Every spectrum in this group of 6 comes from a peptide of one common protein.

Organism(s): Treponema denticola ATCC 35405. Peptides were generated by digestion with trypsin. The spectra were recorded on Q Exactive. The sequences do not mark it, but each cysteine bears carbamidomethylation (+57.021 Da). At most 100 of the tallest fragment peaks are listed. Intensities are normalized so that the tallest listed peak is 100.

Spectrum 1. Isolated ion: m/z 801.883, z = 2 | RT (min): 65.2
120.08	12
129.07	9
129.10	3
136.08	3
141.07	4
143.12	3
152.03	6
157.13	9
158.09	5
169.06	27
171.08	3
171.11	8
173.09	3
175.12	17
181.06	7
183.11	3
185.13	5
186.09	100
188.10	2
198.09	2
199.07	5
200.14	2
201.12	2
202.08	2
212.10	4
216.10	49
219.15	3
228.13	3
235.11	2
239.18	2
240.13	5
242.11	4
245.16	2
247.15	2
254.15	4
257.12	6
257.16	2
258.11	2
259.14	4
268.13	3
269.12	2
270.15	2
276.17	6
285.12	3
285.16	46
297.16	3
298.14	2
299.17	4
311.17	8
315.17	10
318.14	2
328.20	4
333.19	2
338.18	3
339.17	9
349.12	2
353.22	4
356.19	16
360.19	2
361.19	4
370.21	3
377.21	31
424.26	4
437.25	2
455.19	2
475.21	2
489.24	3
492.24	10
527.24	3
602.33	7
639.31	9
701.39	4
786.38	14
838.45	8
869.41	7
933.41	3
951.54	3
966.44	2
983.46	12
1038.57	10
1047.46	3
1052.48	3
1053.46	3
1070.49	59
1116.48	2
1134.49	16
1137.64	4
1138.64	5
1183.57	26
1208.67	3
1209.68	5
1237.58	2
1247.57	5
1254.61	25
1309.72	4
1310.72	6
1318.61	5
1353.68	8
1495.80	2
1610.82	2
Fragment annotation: b2 at 186.09 | y9-CH4SO at 1070.49 | b3 at 285.16 | y3 at 377.21 | b2-NH3 at 169.06 | y10-CH4SO at 1183.57 | y11-CH4SO at 1254.61 | y1 at 175.12 | b4 at 356.19 | y9 at 1134.49 | y6 at 786.38 | y8-CH4SO at 983.46 | imm(F) at 120.08 | y4 at 492.24 | y5 at 639.31 | internal AI-CO at 157.13 | b4-NH3 at 339.17 | internal VA at 171.11 | y12-CH4SO at 1353.68 | y7-CH4SO at 869.41 | y2 at 276.17 | internal AI at 185.13 | y10 at 1247.57 | y11 at 1318.61 | a2 at 158.09 | a4 at 328.20 | y2-NH3 at 259.14 | internal QVA at 299.17 | y8 at 1047.46 | internal VA-CO at 143.12 | b3-NH3 at 268.13 | y7 at 933.41 | b4-H2O at 338.18 | internal IS-H2O at 183.11 | internal QV at 228.13 | internal SNM[Oxidation] at 349.12 | y4-NH3 at 475.21 | internal QV-CO at 200.14 | internal IS at 201.12 | y3-NH3 at 360.19 | a3 at 257.16 | y9-H2O at 1116.48 | internal SN at 202.08
Likeliest peptide: GQVAISNM[Oxidation]FFDTTR 99%
Probable co-eluting peptide: SQVFSTAADGQTAVSIHVLQGER, charge 3, m/z 801.08; its peaks: b2 at 216.10 | b3 at 315.17 | y4 at 489.24 | y5 at 602.33 | y6 at 701.39 | y7 at 838.45 | y8 at 951.54 | y9 at 1038.57 | y10 at 1137.64 | y11 at 1208.67 | y12 at 1309.72

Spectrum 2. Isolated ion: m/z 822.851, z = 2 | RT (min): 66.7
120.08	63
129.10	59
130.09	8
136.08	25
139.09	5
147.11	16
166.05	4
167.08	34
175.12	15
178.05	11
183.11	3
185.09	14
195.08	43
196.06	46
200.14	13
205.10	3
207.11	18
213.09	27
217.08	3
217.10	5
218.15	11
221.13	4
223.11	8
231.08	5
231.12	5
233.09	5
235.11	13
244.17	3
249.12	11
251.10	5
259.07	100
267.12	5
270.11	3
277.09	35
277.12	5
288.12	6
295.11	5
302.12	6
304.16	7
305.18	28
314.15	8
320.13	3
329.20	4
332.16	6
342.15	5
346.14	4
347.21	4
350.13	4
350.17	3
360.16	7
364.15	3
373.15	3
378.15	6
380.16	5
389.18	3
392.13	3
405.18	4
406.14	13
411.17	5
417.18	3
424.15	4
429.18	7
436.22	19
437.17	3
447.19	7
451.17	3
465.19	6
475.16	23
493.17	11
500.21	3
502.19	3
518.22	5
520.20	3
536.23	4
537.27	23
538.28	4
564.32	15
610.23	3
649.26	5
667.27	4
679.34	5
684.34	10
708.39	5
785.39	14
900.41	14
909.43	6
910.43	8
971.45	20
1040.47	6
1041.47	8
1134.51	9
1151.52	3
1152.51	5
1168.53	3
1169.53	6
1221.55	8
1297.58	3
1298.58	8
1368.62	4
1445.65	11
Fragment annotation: b2-H2O at 259.07 | imm(F) at 120.08 | y1-H2O at 129.10 | b2 at 277.09 | y3 at 305.18 | b2-CH4SO at 213.09 | imm(Y) at 136.08 | y5 at 537.27 | y9 at 971.45 | y4 at 436.22 | y1 at 147.11 | y8 at 900.41 | y7 at 785.39 | y2-H2O at 200.14 | b3-H2O at 406.14 | b4-H2O at 493.17 | y2 at 218.15 | y6 at 684.34 | y10 at 1134.51 | y1-NH3 at 130.09 | y11 at 1221.55 | b3-CH4SO at 360.16 | b4-CH4SO at 447.19 | internal ADT at 288.12 | internal TMS-H2O at 302.12 | internal TFT-H2O at 332.16 | internal FTM at 380.16 | y12 at 1368.62 | internal YAD at 350.13 | b3 at 424.15 | internal TFT at 350.17 | internal ADT-H2O at 270.11 | internal TMS at 320.13
Likeliest peptide: EM[Oxidation]FSYADTFTMSAK 99%

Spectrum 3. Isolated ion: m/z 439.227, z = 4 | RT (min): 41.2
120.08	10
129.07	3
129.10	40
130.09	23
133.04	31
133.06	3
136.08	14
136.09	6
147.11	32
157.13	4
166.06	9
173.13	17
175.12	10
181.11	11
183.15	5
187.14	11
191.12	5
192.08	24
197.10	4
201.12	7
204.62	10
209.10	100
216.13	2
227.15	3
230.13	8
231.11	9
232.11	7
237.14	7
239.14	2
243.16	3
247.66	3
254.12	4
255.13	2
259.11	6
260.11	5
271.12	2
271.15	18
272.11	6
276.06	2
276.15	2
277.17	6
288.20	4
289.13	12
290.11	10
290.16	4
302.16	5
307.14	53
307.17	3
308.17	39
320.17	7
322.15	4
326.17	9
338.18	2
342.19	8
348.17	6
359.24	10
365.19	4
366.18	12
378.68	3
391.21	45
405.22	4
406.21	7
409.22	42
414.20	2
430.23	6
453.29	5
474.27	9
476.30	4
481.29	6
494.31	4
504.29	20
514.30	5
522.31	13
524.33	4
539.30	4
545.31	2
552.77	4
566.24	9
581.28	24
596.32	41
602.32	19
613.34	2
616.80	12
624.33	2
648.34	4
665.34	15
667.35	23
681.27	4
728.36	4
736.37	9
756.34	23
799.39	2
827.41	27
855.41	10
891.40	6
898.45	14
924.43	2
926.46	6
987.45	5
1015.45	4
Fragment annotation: b2 at 209.10 | y2 at 307.14 | b4-H2O at 391.21 | b4 at 409.22 | y1-H2O at 129.10 | b3 at 308.17 | y1 at 147.11 | imm(C(cam)) at 133.04 | y10²⁺ at 581.28 | y1-NH3 at 130.09 | b5-H2O at 504.29 | internal GGR at 271.15 | internal VT-CO at 173.13 | b5 at 522.31 | y11²⁺ at 616.80 | y2-H2O at 289.13 | a2 at 181.11 | y2-NH3 at 290.11 | internal PLD at 326.17 | y4 at 566.24 | internal AGGR at 342.19 | internal HV at 237.14 | internal CV-CO at 232.11 | internal VT at 201.12 | y3 at 406.21 | internal HVT-H2O at 320.17 | y7 at 891.40 | internal CV at 260.11 | y5 at 681.27 | a5 at 494.31 | y9²⁺ at 552.77 | b3-H2O at 290.16 | internal AG at 129.07 | internal DC at 276.06 | internal HVT at 338.18
Likeliest peptide: AHVTLAGGRPLDCVCK 99%

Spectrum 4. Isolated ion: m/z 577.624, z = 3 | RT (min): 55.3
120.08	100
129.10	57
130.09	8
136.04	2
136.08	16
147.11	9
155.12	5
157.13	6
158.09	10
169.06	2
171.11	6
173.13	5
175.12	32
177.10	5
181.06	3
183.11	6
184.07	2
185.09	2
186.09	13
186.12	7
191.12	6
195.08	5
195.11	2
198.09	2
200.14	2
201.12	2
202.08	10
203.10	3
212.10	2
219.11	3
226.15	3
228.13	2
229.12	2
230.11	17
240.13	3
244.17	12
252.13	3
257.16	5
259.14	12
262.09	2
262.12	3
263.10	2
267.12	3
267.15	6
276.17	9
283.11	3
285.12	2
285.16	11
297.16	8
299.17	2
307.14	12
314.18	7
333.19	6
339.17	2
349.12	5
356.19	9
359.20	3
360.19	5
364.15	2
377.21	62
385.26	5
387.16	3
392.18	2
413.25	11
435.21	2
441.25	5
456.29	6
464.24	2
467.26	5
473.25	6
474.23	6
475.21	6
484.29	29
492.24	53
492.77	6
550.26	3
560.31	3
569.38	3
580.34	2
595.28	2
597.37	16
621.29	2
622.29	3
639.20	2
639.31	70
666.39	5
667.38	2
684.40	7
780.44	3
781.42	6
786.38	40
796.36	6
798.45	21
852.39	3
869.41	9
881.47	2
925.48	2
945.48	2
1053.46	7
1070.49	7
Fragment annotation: imm(F) at 120.08 | y5 at 639.31 | y3 at 377.21 | y4 at 492.24 | y6 at 786.38 | y1 at 175.12 | b5 at 484.29 | b8 at 798.45 | b6 at 597.37 | internal GQ at 186.09 | y2-NH3 at 259.14 | b4 at 413.25 | internal GQV at 285.16 | internal SN at 202.08 | y1-NH3 at 158.09 | y2 at 276.17 | y7-CH4SO at 869.41 | internal GQVA at 356.19 | b3-NH3 at 297.16 | b2 at 186.12 | b3 at 314.18 | b7 at 684.40 | y9-CH4SO at 1070.49 | y4-NH3 at 475.21 | y4-H2O at 474.23 | internal VA at 171.11 | b9²⁺ at 473.25 | b8-NH3 at 781.42 | internal IS-H2O at 183.11 | a5 at 456.29 | a4 at 385.26 | y3-NH3 at 360.19 | b5-NH3 at 467.26 | b7-H2O at 666.39 | internal IS-CO at 173.13 | internal SNM[Oxidation] at 349.12 | a6 at 569.38 | y5-NH3 at 622.29 | b8-H2O at 780.44 | internal TT at 203.10 | y3-H2O at 359.20 | internal FD at 263.10 | b7-NH3 at 667.38 | internal QVA at 299.17 | internal SN-H2O at 184.07 | internal NM[Oxidation] at 262.09 | internal FDT at 364.15 | b9-H2O²⁺ at 464.24 | internal QV-CO at 200.14 | internal IS at 201.12 | internal TT-H2O at 185.09 | b9 at 945.48 | internal QV at 228.13
Likeliest peptide: KGQVAISNM[Oxidation]FFDTTR 99%

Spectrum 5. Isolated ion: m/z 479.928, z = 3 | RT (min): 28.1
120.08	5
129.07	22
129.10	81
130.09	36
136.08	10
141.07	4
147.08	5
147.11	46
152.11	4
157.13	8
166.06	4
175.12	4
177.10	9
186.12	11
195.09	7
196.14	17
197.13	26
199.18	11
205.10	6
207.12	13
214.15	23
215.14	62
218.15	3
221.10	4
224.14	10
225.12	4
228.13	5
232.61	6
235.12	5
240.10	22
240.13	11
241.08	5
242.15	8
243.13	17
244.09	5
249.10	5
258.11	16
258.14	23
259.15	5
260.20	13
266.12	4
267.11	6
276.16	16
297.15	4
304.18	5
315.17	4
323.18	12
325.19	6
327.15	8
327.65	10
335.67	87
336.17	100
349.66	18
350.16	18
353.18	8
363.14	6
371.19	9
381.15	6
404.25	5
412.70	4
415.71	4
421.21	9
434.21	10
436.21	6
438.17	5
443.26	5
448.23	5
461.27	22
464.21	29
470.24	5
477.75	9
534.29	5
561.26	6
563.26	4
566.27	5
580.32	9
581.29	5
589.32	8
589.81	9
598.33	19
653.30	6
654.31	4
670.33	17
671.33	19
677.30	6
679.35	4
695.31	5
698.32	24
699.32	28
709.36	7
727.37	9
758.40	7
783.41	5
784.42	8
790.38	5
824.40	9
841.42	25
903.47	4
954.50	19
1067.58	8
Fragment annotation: y1-H2O at 129.10 | a2 at 215.14 | y1 at 147.11 | y1-NH3 at 130.09 | y7 at 841.42 | y2-H2O at 258.14 | y4 at 461.27 | y5 at 598.33 | y8 at 954.50 | b2 at 243.13 | y2 at 276.16 | internal HGK at 323.18 | y6 at 727.37 | b3 at 371.19 | y7-NH3 at 824.40 | y5-H2O at 580.32 | y8²⁺ at 477.75 | y7²⁺ at 421.21 | y10-NH3²⁺ at 589.81 | b3-H2O at 353.18 | y10-H2O²⁺ at 589.32 | y9 at 1067.58 | y6-H2O at 709.36 | internal NEH-H2O at 363.14 | internal NEH at 381.15 | y4-H2O at 443.26 | y3 at 404.25 | internal NEHG at 438.17 | y9²⁺ at 534.29 | y7-NH3²⁺ at 412.70 | internal GKE-H2O at 297.15 | internal GKE at 315.17 | b2-H2O at 225.12
Likeliest peptide: LEQLINEHGKEK 99%

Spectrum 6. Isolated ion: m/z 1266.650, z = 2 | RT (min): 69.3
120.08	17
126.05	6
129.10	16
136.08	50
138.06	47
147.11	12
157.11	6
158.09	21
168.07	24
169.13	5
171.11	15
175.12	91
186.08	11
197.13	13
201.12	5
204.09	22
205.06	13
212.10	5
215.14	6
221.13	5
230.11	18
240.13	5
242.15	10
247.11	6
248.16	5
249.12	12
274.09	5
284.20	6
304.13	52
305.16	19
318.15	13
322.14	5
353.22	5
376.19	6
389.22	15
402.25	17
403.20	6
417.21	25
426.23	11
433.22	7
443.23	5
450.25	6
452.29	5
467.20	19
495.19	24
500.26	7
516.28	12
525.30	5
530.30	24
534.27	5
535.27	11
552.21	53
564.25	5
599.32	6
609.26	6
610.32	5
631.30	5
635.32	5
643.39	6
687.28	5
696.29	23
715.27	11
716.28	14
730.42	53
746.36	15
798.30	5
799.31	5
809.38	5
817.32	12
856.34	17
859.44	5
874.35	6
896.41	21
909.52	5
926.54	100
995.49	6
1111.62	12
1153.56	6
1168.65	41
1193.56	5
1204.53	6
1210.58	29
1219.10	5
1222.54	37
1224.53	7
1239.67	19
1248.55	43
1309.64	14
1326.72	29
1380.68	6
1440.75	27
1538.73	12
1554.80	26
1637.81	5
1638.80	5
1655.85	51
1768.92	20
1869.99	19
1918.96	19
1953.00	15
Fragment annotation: y8 at 926.54 | y1 at 175.12 | y6 at 730.42 | b3 at 304.13 | y16 at 1655.85 | y11 at 1168.65 | y13 at 1326.72 | y14 at 1440.75 | y15 at 1554.80 | b4 at 417.21 | y4 at 530.30 | y1-NH3 at 158.09 | y17 at 1768.92 | y12 at 1239.67 | y18 at 1869.99 | y3 at 402.25 | a2 at 129.10 | a4 at 389.22 | y19-CH4SO at 1953.00 | b7-H2O at 746.36 | internal GM[Oxidation]I at 318.15 | internal PV at 197.13 | internal GM[Oxidation] at 205.06 | b5 at 516.28 | y10 at 1111.62 | internal IQ at 242.15 | y5 at 643.39 | internal TI at 215.14 | internal VM[Oxidation] at 247.11 | b6-CH4SO at 599.32 | y1-H2O at 157.11 | internal PVSIQ at 525.30 | y16-NH3 at 1638.80 | internal SI at 201.12 | y8-NH3 at 909.52 | internal PV-CO at 169.13 | b5-CH4SO at 452.29 | b3-CH4SO at 240.13 | b8-H2O at 859.44 | y16-H2O at 1637.81 | b4-CH4SO at 353.22
Likeliest peptide: VGM[Oxidation]IVM[Oxidation]TITNNSAGGQPVSIQNIR 99%

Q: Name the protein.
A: Tryptophanase (tnaA, Q73R41).

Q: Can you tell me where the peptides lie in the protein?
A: KGQVAISNMFFDTTR (114-128), GQVAISNMFFDTTR (115-128), AHVTLAGGRPLDCVCK (129-144), LEQLINEHGKEK (164-175), VGMIVMTITNNSAGGQPVSIQNIR (176-199), EMFSYADTFTMSAK (244-257).

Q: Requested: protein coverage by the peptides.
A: 81/459 residues (18%).